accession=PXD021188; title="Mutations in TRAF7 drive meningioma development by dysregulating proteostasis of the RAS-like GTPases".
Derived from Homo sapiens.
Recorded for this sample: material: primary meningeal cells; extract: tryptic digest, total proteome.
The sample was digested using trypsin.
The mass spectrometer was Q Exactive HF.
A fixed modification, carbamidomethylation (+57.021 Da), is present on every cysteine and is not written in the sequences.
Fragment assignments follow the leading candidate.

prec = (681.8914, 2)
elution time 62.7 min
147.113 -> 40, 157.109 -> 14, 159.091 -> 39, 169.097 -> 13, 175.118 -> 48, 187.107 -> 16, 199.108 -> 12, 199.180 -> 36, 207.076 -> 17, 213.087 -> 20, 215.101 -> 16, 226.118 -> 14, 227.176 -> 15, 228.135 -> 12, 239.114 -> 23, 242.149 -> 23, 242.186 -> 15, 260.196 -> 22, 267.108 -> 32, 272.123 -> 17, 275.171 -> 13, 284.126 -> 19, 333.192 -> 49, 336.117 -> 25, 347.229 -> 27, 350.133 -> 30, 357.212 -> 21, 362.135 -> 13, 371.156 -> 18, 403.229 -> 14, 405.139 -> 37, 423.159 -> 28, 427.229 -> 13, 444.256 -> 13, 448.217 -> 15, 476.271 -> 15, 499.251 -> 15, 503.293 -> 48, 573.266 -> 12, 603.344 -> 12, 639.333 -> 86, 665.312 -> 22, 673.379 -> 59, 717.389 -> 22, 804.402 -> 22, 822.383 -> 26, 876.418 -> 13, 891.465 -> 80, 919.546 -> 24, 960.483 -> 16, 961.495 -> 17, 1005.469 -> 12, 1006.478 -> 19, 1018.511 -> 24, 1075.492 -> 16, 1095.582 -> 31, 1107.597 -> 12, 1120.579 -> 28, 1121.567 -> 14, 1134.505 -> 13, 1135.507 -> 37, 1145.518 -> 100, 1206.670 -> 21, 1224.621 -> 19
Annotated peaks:
157.109 → y1-H2O
159.091 → immonium W
175.118 → y1
427.229 → y4-NH3
444.256 → y4
673.379 → prec-NH3++
1107.597 → y10
1206.670 → y11
Top hit: RVGIVAWHPTAR - 0.90
PTMs: none
Molecular formula: C62H99N21O14
Calculated monoisotopic mass: 1361.7680 Da
Matched intensity: 14%
Bond coverage: 4 of 11
Source protein: Coronin-1C (CORO1C, Q9ULV4)
Neutral mass: 1361.768 Da
Order not fixed by the main ion series: G3-H8, P9-A11